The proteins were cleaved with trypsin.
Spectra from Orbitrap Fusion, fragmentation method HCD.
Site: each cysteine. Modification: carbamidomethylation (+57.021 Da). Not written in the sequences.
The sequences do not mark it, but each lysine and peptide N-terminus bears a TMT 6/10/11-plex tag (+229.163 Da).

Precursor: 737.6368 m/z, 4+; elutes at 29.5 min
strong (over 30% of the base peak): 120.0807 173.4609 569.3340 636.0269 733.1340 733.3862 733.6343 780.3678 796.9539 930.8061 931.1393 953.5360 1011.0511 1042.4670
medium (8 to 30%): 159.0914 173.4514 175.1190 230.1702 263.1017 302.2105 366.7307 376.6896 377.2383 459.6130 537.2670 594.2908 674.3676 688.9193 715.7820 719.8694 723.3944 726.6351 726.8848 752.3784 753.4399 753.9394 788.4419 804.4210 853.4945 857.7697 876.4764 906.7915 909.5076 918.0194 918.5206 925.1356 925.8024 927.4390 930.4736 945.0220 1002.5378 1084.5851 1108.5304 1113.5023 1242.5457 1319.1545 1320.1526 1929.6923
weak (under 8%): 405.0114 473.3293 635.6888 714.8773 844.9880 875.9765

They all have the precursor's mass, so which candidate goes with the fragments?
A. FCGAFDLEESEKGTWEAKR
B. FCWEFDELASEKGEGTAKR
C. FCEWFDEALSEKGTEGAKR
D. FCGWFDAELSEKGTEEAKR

Choice D (FCGWFDAELSEKGTEEAKR). Tally of matched b and y ions: 14 for A, 7 for B, 7 for C and 28 for D.

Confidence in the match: 98%
Peak assignments: imm(F) = 120.0807, imm(W) = 159.0914, y1 = 175.1190, cleaved tag = 230.1702, FD internal = 263.1017, y3++ = 302.2105, y4++ = 366.7307, b1 = 377.2383, y8+++ = 459.6130, b2 = 537.2670, y11+++ = 569.3340, b3 = 594.2908, y13+++ = 636.0269, y14+++ = 674.3676, y8++ = 688.9193, y15+++ = 723.3944, prec-H2O++++ = 733.1340, prec-NH3++++ = 733.3862, prec-NH3++++ M+1 = 733.6343, a4 = 752.3784, y9++ = 753.4399, y9++ M+1 = 753.9394, b4 = 780.3678, y10-NH3++ = 788.4419, y10++ = 796.9539, y17+++ = 804.4210, y11-NH3++ = 844.9880, y11++ = 853.4945, y18+++ = 857.7697, y12-NH3++ = 909.5076, y12++ = 918.0194, y12++ M+1 = 918.5206, b18+++ = 925.1356, b5 = 927.4390, y13-NH3++ = 945.0220, y13++ = 953.5360, y7-NH3 = 1002.5378, y14++ = 1011.0511, b6 = 1042.4670, y15++ = 1084.5851, b15++ = 1108.5304, b7 = 1113.5023, b8 = 1242.5457